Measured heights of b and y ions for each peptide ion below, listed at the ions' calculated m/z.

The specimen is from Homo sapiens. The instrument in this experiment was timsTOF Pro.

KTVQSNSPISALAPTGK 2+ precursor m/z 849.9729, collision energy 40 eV
204.134   38.8 "y2"
230.150   9.4 "b2"
305.182   52.5 "y3"
329.218   43.9 "b3"
402.235   100.0 "y4"
457.277   56.1 "b4"
473.272   39.6 "y5"
544.309   29.5 "b5"
586.356   29.5 "y6"
657.393   22.3 "y7"
658.352   27.3 "b6"
744.425   36.7 "y8"
745.384   18.0 "b7"
842.437   61.1 "b8"
954.562   27.3 "y10"
955.521   8.6 "b9"
1041.594   28.8 "y11"
1042.553   7.2 "b10"
1113.590   15.1 "b11"
1155.637   15.8 "y12"
1226.674   30.2 "b12"
1242.669   16.6 "y13"
1297.711   22.3 "b13"
1370.727   18.0 "y14"

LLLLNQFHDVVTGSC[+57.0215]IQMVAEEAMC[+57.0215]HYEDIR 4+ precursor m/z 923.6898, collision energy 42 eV
227.175   62.9 "b2"
288.203   51.9 "y2"
340.259   51.9 "b3"
403.230   33.3 "y3"
416.701   44.4 "y6(2+)"
453.344   25.9 "b4"
547.803   39.5 "b9(2+)"
567.386   100.0 "b5"
597.338   51.9 "b10(2+)"
646.872   79.0 "b11(2+)"
662.276   43.2 "y10(2+)"
695.336   12.3 "y5"
697.396   53.1 "b12(2+)"
726.798   79.0 "y11(2+)"
762.316   58.0 "y12(2+)"
811.851   44.4 "y13(2+)"
832.395   24.7 "y6"
842.513   12.3 "b7"
877.371   67.9 "y14(2+)"
941.400   28.4 "y15(2+)"
992.425   30.9 "y7"
997.942   30.9 "y16(2+)"
1035.529   32.1 "b18(2+)"
1077.957   54.3 "y17(2+)"
1123.466   71.6 "y8"
1149.984   48.1 "y19(2+)"
1193.668   35.8 "b10"
1194.503   39.5 "y9"
1200.508   40.7 "y20(2+)"
1323.546   51.9 "y10"

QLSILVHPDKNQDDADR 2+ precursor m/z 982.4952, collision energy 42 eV
329.182   13.7 "b3"
361.183   51.6 "y3"
442.266   25.3 "b4"
476.210   23.2 "y4"
555.350   28.4 "b5"
654.419   23.2 "b6"
719.295   10.5 "y6"
791.477   86.3 "b7"
833.338   55.8 "y7"
961.433   38.9 "y8"
1076.460   26.3 "y9"
1131.652   10.5 "b10"
1173.513   100.0 "y10"
1488.781   28.4 "b13"

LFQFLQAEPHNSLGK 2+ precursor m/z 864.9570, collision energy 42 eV
204.134   20.9 "y2"
261.160   38.6 "b2"
317.218   77.9 "y3"
389.218   51.5 "b3"
404.250   28.8 "y4"
518.293   36.8 "y5"
536.287   72.4 "b4"
649.371   27.6 "b5"
655.352   36.8 "y6"
752.405   100.0 "y7"
777.429   13.5 "b6"
848.466   20.3 "b7"
881.448   24.5 "y8"
952.485   42.9 "y9"
977.509   6.1 "b8"
1080.543   35.6 "y10"
1193.627   6.8 "y11"
1211.621   19.0 "b10"
1340.696   6.1 "y12"
1412.696   6.8 "b12"
1468.754   6.8 "y13"

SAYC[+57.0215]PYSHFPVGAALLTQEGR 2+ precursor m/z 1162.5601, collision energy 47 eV
232.140   87.1 "y2"
482.170   66.1 "b4"
489.242   45.2 "y4"
579.223   74.2 "b5"
590.289   61.3 "y5"
703.373   91.9 "y6"
742.286   72.6 "b6"
966.377   100.0 "b8"
1113.446   67.7 "b9"
1211.674   17.7 "y12"
1358.743   70.9 "y13"
1582.834   16.1 "y15"

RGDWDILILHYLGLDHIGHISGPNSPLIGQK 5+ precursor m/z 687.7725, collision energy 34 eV
275.171   52.0 "y2"
328.211   67.7 "y6(2+)"
329.157   37.8 "b3"
332.193   49.6 "y3"
371.727   77.9 "y7(2+)"
428.719   40.9 "b7(2+)"
445.277   55.9 "y4"
477.274   38.6 "y9(2+)"
485.261   40.9 "b8(2+)"
515.236   55.1 "b4"
541.803   92.9 "b9(2+)"
558.361   73.2 "y5"
605.843   34.6 "y12(2+)"
610.333   48.0 "b10(2+)"
630.263   61.4 "b5"
655.414   91.4 "y6"
691.864   35.4 "b11(2+)"
702.883   45.7 "y14(2+)"
742.446   52.7 "y7"
743.347   100.0 "b6"
748.406   17.3 "b12(2+)"
776.917   62.2 "b13(2+)"
833.459   8.7 "b14(2+)"
856.431   29.9 "b7"
856.489   18.9 "y8"
885.468   18.9 "y17(2+)"
890.973   29.1 "b15(2+)"
959.502   11.0 "b16(2+)"
969.515   25.2 "b8"
970.521   34.6 "y19(2+)"
1010.563   39.4 "y10"
1016.044   54.3 "b17(2+)"
1027.063   51.2 "y20(2+)"
1082.599   22.0 "b9"
1097.595   18.9 "y11"
1113.084   22.0 "b19(2+)"
1210.679   19.7 "y12"

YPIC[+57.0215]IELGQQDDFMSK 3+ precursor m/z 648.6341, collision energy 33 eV
261.123   30.8 "b2"
374.207   27.2 "b3"
534.238   17.8 "b4"
584.769   8.6 "y10(2+)"
649.290   100.0 "y11(2+)"
785.847   34.2 "y13(2+)"
842.389   23.9 "y14(2+)"
890.916   65.8 "y15(2+)"
1168.530   2.8 "y10"

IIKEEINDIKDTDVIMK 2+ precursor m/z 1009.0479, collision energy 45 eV
278.153   48.2 "y2"
391.237   15.7 "y3"
484.313   26.5 "b4"
613.356   100.0 "b5"
706.380   66.3 "y6"
726.440   39.8 "b6"
821.407   53.0 "y7"
949.502   12.0 "y8"
955.509   72.3 "b8"
1062.586   91.6 "y9"
1404.740   15.7 "y12"

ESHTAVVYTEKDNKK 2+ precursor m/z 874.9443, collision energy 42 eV
354.141   79.7 "b3"
455.188   25.0 "b4"
504.278   34.4 "y4"
526.226   100.0 "b5"
625.294   93.8 "b6"
724.362   15.6 "b7"
761.415   15.6 "y6"
887.426   34.4 "b8"
1025.526   15.6 "y8"
1124.595   43.8 "y9"
1223.663   56.2 "y10"
1294.700   17.2 "y11"

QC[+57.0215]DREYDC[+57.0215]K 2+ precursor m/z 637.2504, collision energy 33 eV
307.143   100.0 "y2"
404.123   45.7 "b3"
422.170   64.7 "y3"
585.234   21.9 "y4"
689.267   38.1 "b5"
714.276   10.5 "y5"
870.377   48.6 "y6"
967.357   60.0 "b7"
985.404   40.9 "y7"
1127.388   11.4 "b8"
1145.435   11.4 "y8"

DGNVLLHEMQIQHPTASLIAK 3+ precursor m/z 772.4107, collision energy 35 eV
218.150   21.2 "y2"
287.099   36.0 "b3"
331.234   8.0 "y3"
386.167   32.0 "b4"
400.747   33.4 "y8(2+)"
444.318   10.3 "y4"
469.277   22.7 "y9(2+)"
499.251   49.1 "b5"
505.242   5.7 "b9(2+)"
531.350   5.3 "y5"
533.306   14.6 "y10(2+)"
569.271   17.8 "b10(2+)"
589.848   9.1 "y11(2+)"
602.387   5.7 "y6"
612.335   21.7 "b6"
625.814   18.6 "b11(2+)"
653.878   10.2 "y12(2+)"
689.843   8.3 "b12(2+)"
703.435   15.1 "y7"
719.398   13.6 "y13(2+)"
749.394   25.0 "b7"
758.372   42.7 "b13(2+)"
783.919   23.1 "y14(2+)"
800.488   100.0 "y8"
806.899   6.9 "b14(2+)"
852.448   63.2 "y15(2+)"
857.422   3.1 "b15(2+)"
878.437   14.6 "b8"
892.941   8.3 "b16(2+)"
908.991   29.4 "y16(2+)"
936.457   8.0 "b17(2+)"
937.547   19.9 "y9"
965.533   27.5 "y17(2+)"
992.999   28.1 "b18(2+)"
1009.477   9.8 "b9"
1015.067   8.6 "y18(2+)"
1049.541   17.4 "b19(2+)"
1065.605   12.3 "y10"
1072.088   8.7 "y19(2+)"
1085.060   19.8 "b20(2+)"
1137.536   9.8 "b10"
1178.689   6.1 "y11"
1250.620   13.3 "b11"
1306.748   4.7 "y12"
1378.678   1.5 "b12"
1515.737   9.6 "b13"

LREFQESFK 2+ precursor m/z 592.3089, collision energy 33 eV
270.192   62.6 "b2"
294.181   71.1 "y2"
381.213   87.9 "y3"
399.235   61.4 "b3"
510.256   12.0 "y4"
546.303   66.3 "b4"
674.362   57.8 "b5"
785.383   67.5 "y6"
803.405   59.0 "b6"
890.437   92.8 "b7"
914.425   100.0 "y7"
1037.505   13.3 "b8"